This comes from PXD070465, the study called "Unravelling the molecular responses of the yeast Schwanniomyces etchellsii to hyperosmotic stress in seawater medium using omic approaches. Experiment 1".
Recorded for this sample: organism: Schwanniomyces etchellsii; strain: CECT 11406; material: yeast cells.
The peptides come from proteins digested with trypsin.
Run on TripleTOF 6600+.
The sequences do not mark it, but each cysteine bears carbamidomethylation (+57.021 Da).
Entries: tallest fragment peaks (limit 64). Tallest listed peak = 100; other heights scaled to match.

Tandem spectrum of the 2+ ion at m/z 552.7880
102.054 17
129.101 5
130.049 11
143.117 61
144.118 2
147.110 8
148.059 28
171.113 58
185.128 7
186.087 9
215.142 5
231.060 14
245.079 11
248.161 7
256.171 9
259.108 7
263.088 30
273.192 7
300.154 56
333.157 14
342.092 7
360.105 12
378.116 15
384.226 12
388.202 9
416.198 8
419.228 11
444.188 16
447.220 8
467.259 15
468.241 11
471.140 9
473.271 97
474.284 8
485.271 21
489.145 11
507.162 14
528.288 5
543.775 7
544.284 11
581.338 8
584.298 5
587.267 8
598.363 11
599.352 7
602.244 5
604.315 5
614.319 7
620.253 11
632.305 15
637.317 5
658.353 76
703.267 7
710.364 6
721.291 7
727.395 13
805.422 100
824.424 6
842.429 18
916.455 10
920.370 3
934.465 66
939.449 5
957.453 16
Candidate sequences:
#1 GLEFGQPQTK (0.99)
Explained intensity: 57%; Backbone bonds with an ion: 6 of 9; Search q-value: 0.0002; Neutral mass: 1103.561 Da
Fragment matches:
imm(E) 102.054
y1-H2O 129.101
a2 143.117
y1 147.110
b2 171.113
int. GQ 186.087
y2 248.161
b3 300.154
int. FGQ 333.157
a4 419.228
b4 447.220
y4 473.271
y5-NH3 584.298
b6 632.305
y6 658.353
y7 805.422
y8-H2O 916.455
y8 934.465